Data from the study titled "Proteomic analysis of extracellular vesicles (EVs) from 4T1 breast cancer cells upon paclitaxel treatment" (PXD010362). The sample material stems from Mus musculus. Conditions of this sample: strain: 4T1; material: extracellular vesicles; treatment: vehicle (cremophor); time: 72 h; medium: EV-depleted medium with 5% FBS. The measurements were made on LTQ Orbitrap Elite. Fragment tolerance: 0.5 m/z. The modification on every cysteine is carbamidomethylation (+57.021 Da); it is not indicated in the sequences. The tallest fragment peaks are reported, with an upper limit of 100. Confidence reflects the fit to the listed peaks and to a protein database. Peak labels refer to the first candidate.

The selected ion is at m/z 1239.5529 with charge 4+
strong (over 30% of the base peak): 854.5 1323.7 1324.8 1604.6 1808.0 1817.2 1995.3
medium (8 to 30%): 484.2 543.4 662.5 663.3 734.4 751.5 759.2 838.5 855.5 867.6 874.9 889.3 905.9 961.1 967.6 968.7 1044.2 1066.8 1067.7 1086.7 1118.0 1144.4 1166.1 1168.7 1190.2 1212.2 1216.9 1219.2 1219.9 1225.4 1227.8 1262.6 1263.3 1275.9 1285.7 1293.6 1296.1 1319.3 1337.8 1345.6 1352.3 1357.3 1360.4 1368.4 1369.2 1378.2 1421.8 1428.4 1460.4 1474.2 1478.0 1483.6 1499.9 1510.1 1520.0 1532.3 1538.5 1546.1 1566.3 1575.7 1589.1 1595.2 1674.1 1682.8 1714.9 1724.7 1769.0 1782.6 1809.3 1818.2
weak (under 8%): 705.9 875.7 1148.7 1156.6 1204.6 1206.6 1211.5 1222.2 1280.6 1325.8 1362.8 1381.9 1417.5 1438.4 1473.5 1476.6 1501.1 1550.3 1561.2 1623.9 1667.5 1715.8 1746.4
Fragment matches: no ion series assigned
Candidate: no reliable match
Observed mass: 4954.182 Da